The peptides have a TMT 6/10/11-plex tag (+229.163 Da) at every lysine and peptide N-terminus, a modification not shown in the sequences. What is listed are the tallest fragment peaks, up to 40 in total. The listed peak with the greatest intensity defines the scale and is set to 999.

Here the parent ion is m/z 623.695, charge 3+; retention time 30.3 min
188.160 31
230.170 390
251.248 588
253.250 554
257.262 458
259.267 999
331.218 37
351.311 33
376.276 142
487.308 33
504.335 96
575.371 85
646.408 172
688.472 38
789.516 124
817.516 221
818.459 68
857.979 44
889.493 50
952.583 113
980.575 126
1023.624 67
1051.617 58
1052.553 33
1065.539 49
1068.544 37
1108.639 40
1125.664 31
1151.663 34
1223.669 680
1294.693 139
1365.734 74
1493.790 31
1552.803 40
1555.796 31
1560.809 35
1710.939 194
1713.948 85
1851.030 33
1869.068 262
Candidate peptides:
- TKEYAGDAAQK (99%)
Calculated mass: 1868.0612 Da; Explained intensity: 48%; Backbone bonds with an ion: 10 of 10; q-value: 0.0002; Precursor neutral mass: 1868.063 Da; Residues the ladder does not order: none
Identified fragments: 230.17 = cleaved tag, 331.22 = b1, 376.28 = y1, 487.31 = y2-NH3, 504.34 = y2, 575.37 = y3, 646.41 = y4, 688.47 = b2, 789.52 = a3, 817.52 = b3, 818.46 = y6, 889.49 = y7, 952.58 = a4, 980.58 = b4, 1023.62 = a5, 1051.62 = b5, 1052.55 = y8, 1108.64 = b6, 1223.67 = b7, 1294.69 = b8, 1365.73 = b9, 1493.79 = b10, 1869.07 = parent

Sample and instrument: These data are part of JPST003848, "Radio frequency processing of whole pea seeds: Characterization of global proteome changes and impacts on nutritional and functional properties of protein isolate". Organism of origin: Lathyrus oleraceus subsp. oleraceus. Recorded for this sample: material: seed protein isolate. Protease for the digest: trypsin. Acquisition was done on Q Exactive.